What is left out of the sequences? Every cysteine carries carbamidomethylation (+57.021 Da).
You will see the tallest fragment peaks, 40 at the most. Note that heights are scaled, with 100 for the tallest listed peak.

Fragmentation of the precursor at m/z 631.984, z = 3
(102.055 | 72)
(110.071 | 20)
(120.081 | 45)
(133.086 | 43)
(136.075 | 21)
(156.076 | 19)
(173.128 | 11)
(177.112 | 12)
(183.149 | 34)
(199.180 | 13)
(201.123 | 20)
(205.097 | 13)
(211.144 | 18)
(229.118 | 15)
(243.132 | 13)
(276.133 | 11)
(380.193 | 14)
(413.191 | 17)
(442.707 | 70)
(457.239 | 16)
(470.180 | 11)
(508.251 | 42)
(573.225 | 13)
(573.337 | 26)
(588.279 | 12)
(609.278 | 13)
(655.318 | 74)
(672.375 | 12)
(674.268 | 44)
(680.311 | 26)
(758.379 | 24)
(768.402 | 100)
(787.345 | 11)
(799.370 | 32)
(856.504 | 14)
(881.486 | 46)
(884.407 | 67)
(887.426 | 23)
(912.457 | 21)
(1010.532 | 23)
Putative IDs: {"(ac)-SLHQFLLEPITCHAW": 0.99}
Formula: C88H128N22O23S | Protein: Actin-related protein 2/3 complex subunit 1A (ARPC1A, Q92747) | Position in protein: 2-16 | Species: Homo sapiens | Order not shown by the fragments: S1-L2
Fragment assignments: 102.055: a1 | 110.071: immonium H | 120.081: immonium F | 183.149: internal-PI-CO | 205.097: y1 | 211.144: internal-PI | 243.132: b2 | 276.133: y2 | 380.193: b3 | 413.191: y3 | 442.707: y7 2+ | 470.180: internal-TCHA | 508.251: b4 | 573.225: y4 | 609.278: internal-PITCH | 655.318: b5 | 674.268: y5 | 768.402: b6 | 787.345: y6 | 881.486: b7 | 884.407: y7 | 1010.532: b8

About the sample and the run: This sample is of Homo sapiens origin. Conditions of this sample: material: breast tumour tissue (FFPE) spiked with super-SILAC mix. Fragment ions were generated by HCD.